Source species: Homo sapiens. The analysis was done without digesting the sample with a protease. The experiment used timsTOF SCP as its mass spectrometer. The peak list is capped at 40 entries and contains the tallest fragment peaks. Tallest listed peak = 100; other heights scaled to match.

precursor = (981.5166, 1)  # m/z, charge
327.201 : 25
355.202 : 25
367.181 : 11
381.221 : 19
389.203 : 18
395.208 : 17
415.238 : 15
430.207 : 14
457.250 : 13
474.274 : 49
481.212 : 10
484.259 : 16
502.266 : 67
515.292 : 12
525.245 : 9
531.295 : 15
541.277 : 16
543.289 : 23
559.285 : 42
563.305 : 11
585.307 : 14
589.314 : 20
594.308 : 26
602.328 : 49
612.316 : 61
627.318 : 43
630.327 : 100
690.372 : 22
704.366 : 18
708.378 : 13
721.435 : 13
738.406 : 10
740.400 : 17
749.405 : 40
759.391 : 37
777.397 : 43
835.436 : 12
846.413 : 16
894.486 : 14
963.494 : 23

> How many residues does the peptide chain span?
The peptide is 10 residues long.

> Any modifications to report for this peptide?
Nope.

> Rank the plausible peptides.
SPGLFGAFSV, probability 99%

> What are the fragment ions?
630.33: b7, 502.27: b5, 612.32: b7-H2O, 474.27: a5, 602.33: a7, 627.32: y6, 777.40: b8, 559.29: b6, 749.41: a8, 759.39: b8-H2O, 327.20: a4, 355.20: b4, 543.29: internal PGLFGA, 963.49: p-H2O, 740.40: y7, 541.28: b6-H2O, 846.41: b9-H2O, 484.26: b5-H2O, 415.24: internal PGLF, 531.30: a6, 894.49: y9

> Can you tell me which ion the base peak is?
The peak at m/z 630.327 is b7: the first 7 residues (SPGLFGA), charge 1+.

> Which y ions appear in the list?
y6, y7 and y9.

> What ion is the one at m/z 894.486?
Assignment for m/z 894.486: y9, i.e. the last 9 residues (PGLFGAFSV), charge 1+.

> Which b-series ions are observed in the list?
b4, b5, b6, b7 and b8.